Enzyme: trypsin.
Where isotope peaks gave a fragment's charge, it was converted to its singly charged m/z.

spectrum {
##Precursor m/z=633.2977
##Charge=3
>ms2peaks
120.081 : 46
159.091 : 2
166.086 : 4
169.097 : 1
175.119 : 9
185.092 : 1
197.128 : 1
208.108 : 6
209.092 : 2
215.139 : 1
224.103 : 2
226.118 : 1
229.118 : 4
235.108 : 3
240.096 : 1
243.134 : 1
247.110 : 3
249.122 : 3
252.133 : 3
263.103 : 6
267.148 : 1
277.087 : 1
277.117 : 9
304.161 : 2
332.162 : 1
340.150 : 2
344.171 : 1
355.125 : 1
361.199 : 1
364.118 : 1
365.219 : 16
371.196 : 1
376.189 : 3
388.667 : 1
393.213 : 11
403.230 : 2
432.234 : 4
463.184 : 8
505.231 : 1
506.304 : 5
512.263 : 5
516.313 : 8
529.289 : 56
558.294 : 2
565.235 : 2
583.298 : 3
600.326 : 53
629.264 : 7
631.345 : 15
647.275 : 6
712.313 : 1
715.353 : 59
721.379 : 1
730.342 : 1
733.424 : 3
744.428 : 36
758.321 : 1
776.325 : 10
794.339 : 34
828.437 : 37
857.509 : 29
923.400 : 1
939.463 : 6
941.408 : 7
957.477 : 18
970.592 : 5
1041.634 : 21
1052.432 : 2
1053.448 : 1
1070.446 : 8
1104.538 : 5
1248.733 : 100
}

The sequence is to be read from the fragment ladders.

Precursor m/z = 633.2977, charge = 3+, neutral mass = 1896.871 Da.

Reading the y ions from the C-terminus, with water plus a proton (19.018) as the start:
y1 175.119: +156.101 = R
y2 361.199: +186.080 = W
y3 432.234: +71.035 = A
y4 529.289: +97.055 = P
y5 600.326: +71.037 = A
y6 715.353: +115.027 = D
y7 828.437: +113.084 = L/I
y8 957.477: +129.040 = E
Whole peptide (MH+) minus the last y ion: 940.40 = a stretch of undetermined residues

Start at 1.007 (a proton) and follow the b series from the N-terminus:
b2 247.110: +246.103 = a gap, perhaps M(+15.99) + V
b4 463.184: +216.074 = a gap, perhaps D + T, or E + S
b6 647.275: +184.091 = a gap, perhaps P + S
b7 794.339: +147.064 = F
b8 941.408: +147.069 = F
b9 1070.446: +129.038 = E

Result: [246.103][216.074][184.091]FFELDAPAWR, incomplete where a mass is shown. Leu and Ile weigh the same, so both are written L.

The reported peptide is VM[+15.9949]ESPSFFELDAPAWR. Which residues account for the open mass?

VM[+15.9949] weighs 246.104, for the gap of 246.103.
ES weighs 216.075, for the gap of 216.074.
PS weighs 184.085, for the gap of 184.091.
Its calculated mass is 1896.872 Da, and the precursor gives 1896.871.

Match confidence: 0.99
Peak labels:
imm(F) 120.081
imm(W) 159.091
int AP 169.097
y1+ 175.119
int SP 185.092
y3-NH3++ 208.108
int EL-CO 215.139
int LD 229.118
int SF 235.108
int EL 243.134
b2+ 247.110
int FE-CO 249.122
int M[+15.9949]E 277.087
int FE 277.117
int PSF 332.162
y2-NH3+ 344.171
y2+ 361.199
int M[+15.9949]ES 364.118
y3+ 432.234
b4+ 463.184
int FELD 505.231
y4-NH3+ 512.263
y4+ 529.289
y5-NH3+ 583.298
y5+ 600.326
b6-H2O+ 629.264
b6+ 647.275
y6+ 715.353
b7-CH4SO+ 730.342
b7-H2O+ 776.325
b7+ 794.339
y7+ 828.437
b8-H2O+ 923.400
y8-H2O+ 939.463
b8+ 941.408
y8+ 957.477
b9-H2O+ 1052.432
b9+ 1070.446